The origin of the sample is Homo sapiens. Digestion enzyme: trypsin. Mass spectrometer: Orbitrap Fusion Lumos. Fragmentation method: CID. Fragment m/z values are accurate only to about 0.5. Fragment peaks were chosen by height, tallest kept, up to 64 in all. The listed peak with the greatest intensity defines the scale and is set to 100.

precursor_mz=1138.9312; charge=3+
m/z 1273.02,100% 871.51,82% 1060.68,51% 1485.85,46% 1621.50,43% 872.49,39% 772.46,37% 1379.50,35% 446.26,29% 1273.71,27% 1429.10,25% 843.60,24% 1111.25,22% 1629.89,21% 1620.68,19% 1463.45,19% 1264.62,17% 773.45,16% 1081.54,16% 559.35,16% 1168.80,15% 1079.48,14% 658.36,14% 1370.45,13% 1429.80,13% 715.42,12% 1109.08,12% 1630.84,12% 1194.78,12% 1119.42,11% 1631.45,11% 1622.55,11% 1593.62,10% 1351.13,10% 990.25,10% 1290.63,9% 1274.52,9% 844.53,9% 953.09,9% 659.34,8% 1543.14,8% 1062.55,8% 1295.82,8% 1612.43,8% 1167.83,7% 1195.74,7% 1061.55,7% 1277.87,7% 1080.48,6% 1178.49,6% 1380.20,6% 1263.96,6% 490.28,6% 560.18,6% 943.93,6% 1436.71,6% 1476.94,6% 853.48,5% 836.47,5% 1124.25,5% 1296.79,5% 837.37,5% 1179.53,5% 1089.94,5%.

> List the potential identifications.
[+229.1629]-TDIVGGVPIITPTQK[+229.1629]EEVNEC[+57.0215]GESIDR 0.99

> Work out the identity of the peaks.
490.28 -> y4, 836.47 -> y7, 1079.48 -> y9, 1178.49 -> y10, 1436.71 -> y12, 1060.68 -> y16^2+, 1111.25 -> y17^2+, 1167.83 -> y18^2+, 1273.02 -> y20^2+, 1351.13 -> y22^2+, 1379.50 -> y23^2+, 1429.10 -> y24^2+, 1543.14 -> y26^2+, 446.26 -> b2, 559.35 -> b3, 658.36 -> b4, 715.42 -> b5, 772.46 -> b6, 871.51 -> b7, 1081.54 -> b9, 1194.78 -> b10, 1295.82 -> b11, 990.25 -> b15^2+, 1119.42 -> b17^2+, 1168.80 -> b18^2+, 1463.45 -> b23^2+, 1620.68 -> b26^2+, 853.48 -> b7-18, 1277.87 -> b11-18, 1290.63 -> b20^2+ or y11-17, 1370.45 -> b21^2+ or y23-18^2+, 560.18 -> b3 iso1, 773.45 -> b6 iso1, 872.49 -> b7 iso1, 1080.48 -> y9 iso1, 1179.53 -> y10 iso1, 1195.74 -> b10 iso1, 1296.79 -> b11 iso1

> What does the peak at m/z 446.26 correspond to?
m/z 446.26: b2, the first 2 residues (TD), charge 1+.